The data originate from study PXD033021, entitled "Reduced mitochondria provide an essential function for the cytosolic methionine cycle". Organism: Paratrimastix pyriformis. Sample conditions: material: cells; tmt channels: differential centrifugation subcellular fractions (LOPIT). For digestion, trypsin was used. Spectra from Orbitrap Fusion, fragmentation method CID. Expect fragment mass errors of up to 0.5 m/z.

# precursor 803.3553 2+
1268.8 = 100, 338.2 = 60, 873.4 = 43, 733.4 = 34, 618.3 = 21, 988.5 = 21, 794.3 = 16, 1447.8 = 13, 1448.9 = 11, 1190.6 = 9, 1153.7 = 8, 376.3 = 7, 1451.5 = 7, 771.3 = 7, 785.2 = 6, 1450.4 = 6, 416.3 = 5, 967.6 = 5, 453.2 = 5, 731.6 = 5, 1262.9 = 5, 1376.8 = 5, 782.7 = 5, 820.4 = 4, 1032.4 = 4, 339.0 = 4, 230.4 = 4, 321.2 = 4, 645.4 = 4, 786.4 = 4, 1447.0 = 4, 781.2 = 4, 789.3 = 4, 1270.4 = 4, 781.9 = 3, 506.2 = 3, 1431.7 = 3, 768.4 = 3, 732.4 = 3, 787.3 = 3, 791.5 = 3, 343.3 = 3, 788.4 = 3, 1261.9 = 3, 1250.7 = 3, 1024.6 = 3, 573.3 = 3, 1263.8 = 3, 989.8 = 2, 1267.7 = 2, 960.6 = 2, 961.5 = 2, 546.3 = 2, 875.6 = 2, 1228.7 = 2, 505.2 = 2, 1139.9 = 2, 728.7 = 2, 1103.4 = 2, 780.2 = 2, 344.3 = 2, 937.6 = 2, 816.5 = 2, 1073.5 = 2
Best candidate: (tmt)-WSDDSFGEDYR
Posterior probability: 0.99
Molecular formula: C68[13C]4H97N16[15N]O25
Theoretical neutral mass: 1604.6946 Da
Intensity explained: 67%
Source protein: GTP-binding protein YPTM1 (PAPYR_11336, A0ABQ8U6T4)
Taxon: Paratrimastix pyriformis
Precursor neutral mass: 1604.696 Da
Stretches of unproven order: none
Annotated peaks: 338.2 (y2), 453.2 (y3), 873.4 (y7), 988.5 (y8), 1103.4 (y9), 1190.6 (y10), 416.3 (b1), 618.3 (b3), 733.4 (b4), 820.4 (b5), 967.6 (b6), 1024.6 (b7), 1153.7 (b8), 1268.8 (b9), 1431.7 (b10), 321.2 (y2-NH3), 768.4 (y6-H2O), 1250.7 (b9-H2O), 794.3 (precursor-H2O++)